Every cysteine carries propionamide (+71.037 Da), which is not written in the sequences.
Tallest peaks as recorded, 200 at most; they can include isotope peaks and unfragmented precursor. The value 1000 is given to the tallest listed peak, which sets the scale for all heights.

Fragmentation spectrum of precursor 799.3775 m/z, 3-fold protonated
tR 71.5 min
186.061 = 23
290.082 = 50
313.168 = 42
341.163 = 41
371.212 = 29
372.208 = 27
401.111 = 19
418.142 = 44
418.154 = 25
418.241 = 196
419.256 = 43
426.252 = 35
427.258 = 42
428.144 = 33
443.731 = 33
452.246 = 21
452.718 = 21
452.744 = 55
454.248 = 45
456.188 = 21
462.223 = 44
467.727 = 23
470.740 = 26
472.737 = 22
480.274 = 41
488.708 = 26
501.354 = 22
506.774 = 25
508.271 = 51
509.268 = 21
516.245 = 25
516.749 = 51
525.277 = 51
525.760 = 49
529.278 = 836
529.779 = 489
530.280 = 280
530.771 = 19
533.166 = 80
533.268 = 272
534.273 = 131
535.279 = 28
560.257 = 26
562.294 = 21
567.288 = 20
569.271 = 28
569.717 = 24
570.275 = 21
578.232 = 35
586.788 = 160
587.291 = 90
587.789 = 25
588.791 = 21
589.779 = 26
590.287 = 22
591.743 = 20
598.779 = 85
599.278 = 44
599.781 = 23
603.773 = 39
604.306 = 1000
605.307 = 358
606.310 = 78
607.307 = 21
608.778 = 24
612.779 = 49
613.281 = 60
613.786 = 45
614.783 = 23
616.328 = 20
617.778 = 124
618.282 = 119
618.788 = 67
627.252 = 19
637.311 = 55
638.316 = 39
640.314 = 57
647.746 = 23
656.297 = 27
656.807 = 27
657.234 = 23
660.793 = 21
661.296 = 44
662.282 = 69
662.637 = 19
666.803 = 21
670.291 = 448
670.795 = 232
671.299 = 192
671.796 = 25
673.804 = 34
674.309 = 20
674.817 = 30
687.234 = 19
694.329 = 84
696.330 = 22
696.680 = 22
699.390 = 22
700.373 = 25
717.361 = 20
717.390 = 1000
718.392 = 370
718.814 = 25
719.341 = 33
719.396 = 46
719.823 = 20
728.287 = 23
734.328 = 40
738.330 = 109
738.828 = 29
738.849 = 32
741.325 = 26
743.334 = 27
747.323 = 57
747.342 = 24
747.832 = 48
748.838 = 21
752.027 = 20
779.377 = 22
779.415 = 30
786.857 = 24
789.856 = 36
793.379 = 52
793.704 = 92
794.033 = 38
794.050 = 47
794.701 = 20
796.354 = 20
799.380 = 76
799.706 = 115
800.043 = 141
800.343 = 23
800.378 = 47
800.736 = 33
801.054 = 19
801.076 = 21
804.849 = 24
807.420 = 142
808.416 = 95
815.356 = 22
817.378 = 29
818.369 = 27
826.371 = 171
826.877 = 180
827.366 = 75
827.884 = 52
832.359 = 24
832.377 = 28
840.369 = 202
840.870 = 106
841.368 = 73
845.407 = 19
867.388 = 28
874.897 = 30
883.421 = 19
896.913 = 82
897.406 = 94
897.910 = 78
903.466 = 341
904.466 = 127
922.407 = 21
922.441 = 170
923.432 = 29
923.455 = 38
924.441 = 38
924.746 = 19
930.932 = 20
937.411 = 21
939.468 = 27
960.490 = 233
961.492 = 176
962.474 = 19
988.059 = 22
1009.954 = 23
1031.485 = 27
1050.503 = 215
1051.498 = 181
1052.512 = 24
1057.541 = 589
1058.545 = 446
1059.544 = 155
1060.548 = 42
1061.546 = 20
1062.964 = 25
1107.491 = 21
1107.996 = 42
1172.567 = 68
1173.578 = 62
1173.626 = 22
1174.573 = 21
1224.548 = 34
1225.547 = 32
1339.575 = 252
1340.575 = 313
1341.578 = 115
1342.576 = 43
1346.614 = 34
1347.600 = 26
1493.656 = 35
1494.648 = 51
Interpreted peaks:
290.08	int CD
341.16	int PGW
371.21	b3
418.14	int DQC
418.24	y4
443.73	y8-NH3++
452.72	b8-H2O++
454.25	int PGWL
456.19	int DPGW
480.27	a4
508.27	b4
516.25	y5-NH3
516.75	b9-H2O++
525.76	b9++
529.28	y10++
529.78	y10++ isotope
530.28	y10++ 2nd isotope
533.17	int DQCD
533.27	y5
534.27	y5 isotope
535.28	y5 2nd isotope
586.79	y11++
587.29	y11++ isotope
587.79	y11++ 2nd isotope
603.77	b10-H2O++
604.31	y6
605.31	y6 isotope
606.31	y6 2nd isotope
612.78	b10++
613.28	b10++ isotope
613.79	b10++ 2nd isotope
637.31	b5
638.32	b5 isotope
640.31	int PGWLAD
661.30	b11-H2O++
670.29	b11++
670.80	b11++ isotope
671.30	b11++ 2nd isotope
671.80	b11++ 3rd isotope
673.80	y12++
674.31	y12++ isotope
694.33	b6
699.39	y7-H2O
700.37	y7-NH3
717.39	y7
718.39	y7 isotope
718.81	b12++
719.40	y7 2nd isotope
738.33	b13-H2O++
738.83	b13-H2O++ isotope
747.32	b13++
779.42	a7
793.38	precursor-H2O+++
793.70	precursor-NH3+++
794.03	precursor-NH3+++ isotope
799.38	precursor+++
807.42	b7
808.42	b7 isotope
840.37	b14++
840.87	b14++ isotope
841.37	b14++ 2nd isotope
896.91	b15++
903.47	y8
904.47	y8 isotope
922.44	b8
923.43	b16-H2O++
960.49	y9
961.49	y9 isotope
1009.95	b18-NH3++
1050.50	b9
1051.50	b9 isotope
1057.54	y10
1058.55	y10 isotope
1059.54	y10 2nd isotope
1060.55	y10 3rd isotope
1172.57	y11
1173.58	y11 isotope
1174.57	y11 2nd isotope
1224.55	b10
1225.55	b10 isotope
1339.58	b11
1340.58	b11 isotope
1341.58	b11 2nd isotope
1342.58	b11 3rd isotope
1346.61	y12
1493.66	b13
1494.65	b13 isotope
ID: LAWHEGLDQCDPGWLADGSVR, 0.99
Modifications: only the fixed ones | Molecular formula: C105H154N30O33S | Calculated mass: 2395.1015 Da | Explained intensity: 75% | Bonds covered: 15 of 20 | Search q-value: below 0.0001 | From protein: Neurocan core protein (NCAN, O14594) | Neutral mass: 2395.111 Da | Residues the ladder does not order: L1-W3, G18-R21

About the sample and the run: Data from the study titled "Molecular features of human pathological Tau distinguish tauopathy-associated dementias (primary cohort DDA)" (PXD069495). Sampled organism(s): Homo sapiens. Conditions of this sample: material: cerebral cortex; clinical group: chronic traumatic encephalopathy; extract: sarkosyl-insoluble fraction. Protease used: trypsin. The instrument was timsTOF Pro.